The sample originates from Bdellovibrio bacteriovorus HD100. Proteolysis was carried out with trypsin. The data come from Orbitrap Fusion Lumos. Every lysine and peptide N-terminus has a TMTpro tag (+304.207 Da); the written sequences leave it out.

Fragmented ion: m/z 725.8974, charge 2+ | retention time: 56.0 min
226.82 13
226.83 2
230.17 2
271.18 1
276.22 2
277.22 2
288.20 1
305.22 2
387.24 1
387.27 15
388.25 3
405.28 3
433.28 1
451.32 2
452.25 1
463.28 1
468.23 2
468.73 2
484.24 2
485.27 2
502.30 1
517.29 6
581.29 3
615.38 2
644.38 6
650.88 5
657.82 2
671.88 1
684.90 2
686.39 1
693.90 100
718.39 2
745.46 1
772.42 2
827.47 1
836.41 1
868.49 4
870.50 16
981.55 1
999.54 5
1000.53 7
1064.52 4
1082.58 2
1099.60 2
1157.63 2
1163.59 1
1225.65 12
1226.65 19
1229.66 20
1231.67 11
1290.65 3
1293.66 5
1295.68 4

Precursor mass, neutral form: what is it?
Using (m/z − 1.00728) × 2, the mass is 1449.780 Da.

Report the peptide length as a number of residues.
Length: 10 residues.

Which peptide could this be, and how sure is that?
M[+15.9949]EPGTIDVIR, firm

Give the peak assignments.
y2 (288.20) | y3 (387.27) | y4 (502.30) | y5 (615.38) | y8 (870.50) | y9 (999.54) | b1 (452.25) | b2 (581.29) | b5 (836.41) | b7 (1064.52) | b8 (1163.59) | y2-NH3 (271.18) | y4-NH3 (485.27) | y9-H2O (981.55) | b2-CH4SO (517.29) | b5-CH4SO (772.42) | b7-CH4SO (1000.53) | b8-CH4SO (1099.60) | prec-CH4SO++ (693.90) | cleaved tag (305.22)

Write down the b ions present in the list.
b1, b2, b5, b7 and b8.

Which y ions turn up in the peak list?
y2, y3, y4, y5, y8 and y9.